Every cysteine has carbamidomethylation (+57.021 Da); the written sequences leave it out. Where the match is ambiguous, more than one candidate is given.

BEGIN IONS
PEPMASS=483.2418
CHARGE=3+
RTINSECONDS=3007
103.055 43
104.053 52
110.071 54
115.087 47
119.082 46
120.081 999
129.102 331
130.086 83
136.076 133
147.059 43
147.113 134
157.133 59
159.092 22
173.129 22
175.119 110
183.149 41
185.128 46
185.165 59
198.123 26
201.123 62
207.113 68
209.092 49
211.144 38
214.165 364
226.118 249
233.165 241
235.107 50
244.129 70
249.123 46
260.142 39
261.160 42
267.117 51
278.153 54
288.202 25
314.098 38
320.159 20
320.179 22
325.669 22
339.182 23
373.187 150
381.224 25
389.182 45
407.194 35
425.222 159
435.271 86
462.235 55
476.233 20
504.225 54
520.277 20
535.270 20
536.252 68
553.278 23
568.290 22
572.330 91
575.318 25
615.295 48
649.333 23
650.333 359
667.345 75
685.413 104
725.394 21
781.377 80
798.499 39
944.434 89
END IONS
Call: FLDKYMPQFMK (prob. 0.99)
Modified residues: none | Theoretical neutral mass: 1446.7040 Da | Precursor error: -0.3 ppm | Explained intensity: 64% | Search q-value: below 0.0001 | Taxon: Homo sapiens | Stretches of unproven order: F1-L2, D3-K4
Fragment ions: 104.053 = Imm-M, 120.081 = Imm-F, 129.102 = y1-H2O+, 130.086 = y1-NH3+, 136.076 = Imm-Y, 147.113 = y1+, 198.123 = int. PQ-CO, 226.118 = int. PQ, 233.165 = a2+, 244.129 = b4-NH3++, 260.142 = y2-H2O+, 261.160 = b2+, 278.153 = y2+, 325.669 = y5++, 373.187 = int. PQF, 407.194 = int. DKY, 425.222 = y3+, 504.225 = int. MPQF, 520.277 = int. LDKY, 535.270 = y4-H2O+, 536.252 = y4-NH3+, 553.278 = y4+, 649.333 = b5-H2O+, 650.333 = y5+, 667.345 = b5+, 781.377 = y6+, 944.434 = y7+

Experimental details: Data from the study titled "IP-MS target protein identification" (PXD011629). Conditions of this sample: material: SDS-PAGE gel band of immunoprecipitate; treatment: immunoprecipitation with monoclonal antibody; extract: antibody pull-down, in-gel digest. Peptides were produced with trypsin as the protease. Fragmentation technique: HCD.